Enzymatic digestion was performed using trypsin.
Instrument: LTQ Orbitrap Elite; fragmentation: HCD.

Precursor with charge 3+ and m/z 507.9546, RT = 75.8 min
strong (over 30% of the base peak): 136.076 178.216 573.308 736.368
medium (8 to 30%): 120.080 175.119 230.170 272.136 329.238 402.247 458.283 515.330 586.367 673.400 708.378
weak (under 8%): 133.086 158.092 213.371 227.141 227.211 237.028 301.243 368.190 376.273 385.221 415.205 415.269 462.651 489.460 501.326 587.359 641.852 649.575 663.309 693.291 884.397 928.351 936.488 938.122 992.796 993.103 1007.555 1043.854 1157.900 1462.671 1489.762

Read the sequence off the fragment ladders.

Taking the precursor at m/z 507.9546 with its charge of 3+, we get a neutral mass of 1520.842 Da.

y ladder from the C-terminus, baseline water + proton = 19.018:
y1 175.119: +156.101 = R
y3 402.247: +227.128 = a gap (could be A + R, or L/I + N, or Q + V, in either order)
y4 515.330: +113.083 = L/I
y5 586.367: +71.037 = A
y6 673.400: +87.033 = S
From the last y ion to the whole peptide (MH+): 848.45 = an open gap

b-ion ladder, read starting at the N-terminus, from a single proton (1.007):
b1 329.238: +328.231 = V with the terminal +229.16
b2 458.283: +129.045 = E
b3 573.308: +115.025 = D
b4 736.368: +163.060 = Y
b6 936.488: +200.120 = a gap (could be L/I + S, or T + V, in either order)

Between the cleavages of b 736.368 and y 673.400, by the precursor mass: 113.09 = L/I

Partial sequence: [TMT6plex]-VEDYLSAL<227.128>R. I and L are not distinguished.

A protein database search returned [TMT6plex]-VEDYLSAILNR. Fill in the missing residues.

LN weighs 227.127, for the gap of 227.128.
The whole peptide comes to 1520.840 Da, against 1520.842 measured.

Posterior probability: 0.99
What each peak is: 136.076 imm. Y, 158.092 y1-NH3, 175.119 y1, 230.170 intact tag, 272.136 y2-NH3, 301.243 a1, 329.238 b1, 385.221 y3-NH3, 402.247 y3, 458.283 b2, 515.330 y4, 573.308 b3, 586.367 y5, 673.400 y6, 708.378 a4, 736.368 b4, 936.488 b6